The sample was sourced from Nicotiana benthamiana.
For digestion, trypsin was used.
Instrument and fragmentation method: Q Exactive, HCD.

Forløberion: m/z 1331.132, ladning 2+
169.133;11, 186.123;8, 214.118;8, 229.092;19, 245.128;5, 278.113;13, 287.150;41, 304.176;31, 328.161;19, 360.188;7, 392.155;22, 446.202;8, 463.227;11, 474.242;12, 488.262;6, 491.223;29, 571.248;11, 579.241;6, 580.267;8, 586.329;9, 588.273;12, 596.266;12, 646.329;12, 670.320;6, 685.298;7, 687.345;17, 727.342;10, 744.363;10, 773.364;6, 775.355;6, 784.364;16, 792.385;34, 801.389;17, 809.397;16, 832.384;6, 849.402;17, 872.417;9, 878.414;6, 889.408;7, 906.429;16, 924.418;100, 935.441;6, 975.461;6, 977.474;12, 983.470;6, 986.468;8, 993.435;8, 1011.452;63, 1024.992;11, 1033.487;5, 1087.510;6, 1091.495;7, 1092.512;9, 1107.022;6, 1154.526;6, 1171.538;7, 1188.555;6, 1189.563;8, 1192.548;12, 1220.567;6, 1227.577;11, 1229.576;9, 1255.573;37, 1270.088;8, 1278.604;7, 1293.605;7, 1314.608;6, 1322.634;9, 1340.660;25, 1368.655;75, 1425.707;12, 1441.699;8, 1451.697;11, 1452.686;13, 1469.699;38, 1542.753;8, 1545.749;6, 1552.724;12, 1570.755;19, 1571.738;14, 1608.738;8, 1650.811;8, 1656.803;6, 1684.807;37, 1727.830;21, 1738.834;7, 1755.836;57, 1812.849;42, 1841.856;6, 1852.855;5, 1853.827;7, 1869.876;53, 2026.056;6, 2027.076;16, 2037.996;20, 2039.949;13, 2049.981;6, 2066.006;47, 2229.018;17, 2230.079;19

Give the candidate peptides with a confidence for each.
FRPSSAYDSPFLTTNAGGPVYNNVS, 0.99

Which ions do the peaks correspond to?
924.418 b8; 1368.655 b12; 1011.452 b9; 1755.836 b16; 1869.876 b18; 2066.006 b20; 1812.849 b17; 287.150 b2-NH3; 1469.699 b13; 1255.573 b11; 1684.807 b15; 792.385 y7; 304.176 b2; 491.223 internal VYNN; 1340.660 a12; 392.155 internal YNN; 1727.830 a16; 2037.996 a20; 1570.755 b14; 328.161 internal NNV; 229.092 internal NN; 687.345 internal PVYNNV; 849.402 y8; 809.397 b7; 906.429 y9; 278.113 internal YN; 1452.686 b13-NH3; 977.474 y10; 588.273 internal PVYNN; 596.266 y5; 646.329 b6; 1192.548 y12; 1552.724 b14-H2O; 1451.697 b13-H2O; 1024.992 b20-NH3(2+); 1227.577 a11; 1322.634 parent-NH3(2+); 1270.088 b24-NH3(2+); 1441.699 a13; 186.123 internal NV-CO; 993.435 b9-H2O; 214.118 internal NV; 1542.753 a14; 1650.811 y16; 1293.605 y13; 889.408 y9-NH3; 1278.604 b24(2+); 360.188 internal PVY; 1091.495 y11; 1656.803 a15; 975.461 b19-NH3(2+); 1220.567 b23-NH3(2+); 775.355 y7-NH3; 935.441 b18(2+); 488.262 b4; 579.241 y5-NH3; 878.414 b16(2+); 832.384 y8-NH3; 1852.855 y18; 245.128 internal PF; 1033.487 b20(2+)